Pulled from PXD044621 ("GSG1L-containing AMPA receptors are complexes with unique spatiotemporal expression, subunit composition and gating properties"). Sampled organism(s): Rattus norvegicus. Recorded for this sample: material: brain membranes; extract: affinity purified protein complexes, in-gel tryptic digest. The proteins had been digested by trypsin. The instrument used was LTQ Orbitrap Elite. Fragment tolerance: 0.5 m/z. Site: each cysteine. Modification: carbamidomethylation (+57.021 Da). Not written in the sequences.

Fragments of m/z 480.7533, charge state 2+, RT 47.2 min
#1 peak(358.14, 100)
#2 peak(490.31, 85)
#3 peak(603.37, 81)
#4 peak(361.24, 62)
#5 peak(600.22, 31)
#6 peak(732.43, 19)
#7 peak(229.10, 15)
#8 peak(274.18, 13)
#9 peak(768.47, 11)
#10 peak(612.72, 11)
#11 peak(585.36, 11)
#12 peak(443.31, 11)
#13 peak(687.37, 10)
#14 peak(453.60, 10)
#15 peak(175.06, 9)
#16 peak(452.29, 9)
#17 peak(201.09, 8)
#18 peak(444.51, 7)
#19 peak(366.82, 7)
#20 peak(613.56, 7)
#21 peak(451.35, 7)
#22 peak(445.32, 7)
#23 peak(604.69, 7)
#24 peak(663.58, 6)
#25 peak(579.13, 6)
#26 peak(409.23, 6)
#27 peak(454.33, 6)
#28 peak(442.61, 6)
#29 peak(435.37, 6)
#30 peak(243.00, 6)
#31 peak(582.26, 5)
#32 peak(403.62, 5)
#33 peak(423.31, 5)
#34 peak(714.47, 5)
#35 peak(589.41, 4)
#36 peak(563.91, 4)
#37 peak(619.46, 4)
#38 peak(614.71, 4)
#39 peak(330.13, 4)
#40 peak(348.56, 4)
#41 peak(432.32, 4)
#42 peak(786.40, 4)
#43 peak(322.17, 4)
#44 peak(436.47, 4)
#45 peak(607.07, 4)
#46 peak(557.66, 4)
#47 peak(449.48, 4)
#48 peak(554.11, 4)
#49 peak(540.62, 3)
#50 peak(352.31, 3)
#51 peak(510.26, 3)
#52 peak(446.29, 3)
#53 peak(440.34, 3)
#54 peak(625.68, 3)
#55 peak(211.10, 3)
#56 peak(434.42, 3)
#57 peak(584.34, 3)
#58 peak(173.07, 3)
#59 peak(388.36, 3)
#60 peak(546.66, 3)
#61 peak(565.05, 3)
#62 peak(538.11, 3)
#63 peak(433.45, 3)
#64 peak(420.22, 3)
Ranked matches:
- [+27.9949]-SIELESVR	0.75
- S[+27.9949]IELESVR	0.15
Protein: Neurofilament medium polypeptide (Nefm, P12839) | Position in protein: 327-334 | Organism: Rattus norvegicus | Measured neutral mass: 959.492 Da
Peak labels (first sequence):
175.06: y1+
201.09: a2+
211.10: b2-H2O+
229.10: b2+
274.18: y2+
330.13: a3+
358.14: b3+
361.24: y3+
490.31: y4+
582.26: b5-H2O+
585.36: y5-H2O+
600.22: b5+
603.37: y5+
687.37: b6+
714.47: y6-H2O+
732.43: y6+
768.47: b7-H2O+
786.40: b7+